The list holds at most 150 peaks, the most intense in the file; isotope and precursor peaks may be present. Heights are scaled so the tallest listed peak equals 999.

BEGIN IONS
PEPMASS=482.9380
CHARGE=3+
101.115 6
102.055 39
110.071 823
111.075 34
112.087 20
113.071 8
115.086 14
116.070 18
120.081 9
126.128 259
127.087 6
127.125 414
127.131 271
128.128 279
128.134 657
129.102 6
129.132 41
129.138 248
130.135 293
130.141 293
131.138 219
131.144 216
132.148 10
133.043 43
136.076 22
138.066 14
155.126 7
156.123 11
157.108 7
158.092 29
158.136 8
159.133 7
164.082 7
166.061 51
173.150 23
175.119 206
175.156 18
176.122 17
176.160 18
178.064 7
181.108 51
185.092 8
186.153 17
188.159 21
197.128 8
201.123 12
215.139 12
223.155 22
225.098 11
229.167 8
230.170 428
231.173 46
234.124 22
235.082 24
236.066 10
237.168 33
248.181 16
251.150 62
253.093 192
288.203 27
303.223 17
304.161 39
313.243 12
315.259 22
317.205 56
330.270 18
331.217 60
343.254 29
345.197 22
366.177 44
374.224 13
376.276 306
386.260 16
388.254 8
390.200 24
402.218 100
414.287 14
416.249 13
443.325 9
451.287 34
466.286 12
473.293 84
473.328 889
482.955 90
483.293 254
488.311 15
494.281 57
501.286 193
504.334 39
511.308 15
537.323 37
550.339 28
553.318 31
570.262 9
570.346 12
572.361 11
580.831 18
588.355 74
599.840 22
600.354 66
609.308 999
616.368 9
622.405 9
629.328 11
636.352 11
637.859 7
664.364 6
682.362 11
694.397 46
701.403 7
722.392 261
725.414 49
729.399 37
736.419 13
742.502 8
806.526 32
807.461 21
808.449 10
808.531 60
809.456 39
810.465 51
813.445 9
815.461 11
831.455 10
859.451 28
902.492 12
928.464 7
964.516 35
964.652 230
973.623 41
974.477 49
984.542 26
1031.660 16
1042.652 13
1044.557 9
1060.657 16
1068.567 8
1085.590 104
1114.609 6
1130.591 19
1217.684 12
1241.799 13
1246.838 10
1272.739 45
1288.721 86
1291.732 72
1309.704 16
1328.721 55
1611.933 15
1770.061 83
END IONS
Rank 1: (tmt)-TYDIHDPK(tmt)
Conf.: high, 99%
Modified residues: a TMT 6/10/11-plex tag on the N-terminus and a TMT 6/10/11-plex tag on K8 | Elemental formula: C60[13C]8H105N13[15N]2O19 | Precursor mass error: +0.1 ppm | Matched intensity: 69% | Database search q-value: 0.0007 | Source protein: Protein odr-4 homolog (ODR4, Q5SWX8) | Species: Homo sapiens | Measured neutral mass: 1445.792 Da | Order taken from the database: none
Peak identities:
609.308  b3
473.328  y2
110.071  Imm-H
128.134  reporter ion
230.170  intact tag
127.125  reporter ion
376.276  y1
130.135  reporter ion
130.141  reporter ion
128.128  reporter ion
127.131  reporter ion
722.392  b4
126.128  reporter ion
129.138  reporter ion
131.138  reporter ion
131.144  reporter ion
253.093  HD internal
588.355  y3
251.150  IH internal
331.217  b1
494.281  b2
974.477  b6
725.414  y4
231.173  intact tag+i
694.397  a4
366.177  DIH internal
129.132  reporter ion
111.075  Imm-H+i
237.168  y2^2
859.451  b5
223.155  IH-CO internal
136.076  Imm-Y
303.223  a1
466.286  a2
570.346  y3-H2O
225.098  HD-CO internal
831.455  a5
132.148  reporter ion+i

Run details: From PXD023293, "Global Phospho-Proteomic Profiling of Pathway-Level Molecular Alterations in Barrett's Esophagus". Source organism: Homo sapiens. The sample: material: esophageal biopsy; multiplexed: Barrett's esophagus, paired adjacent normal and non-Barrett's control biopsies. For digestion, trypsin was used. MS/MS acquired on Q Exactive HF-X. Peaks come from MaxQuant's processed lists, in which most multiply charged fragments are given as 1+.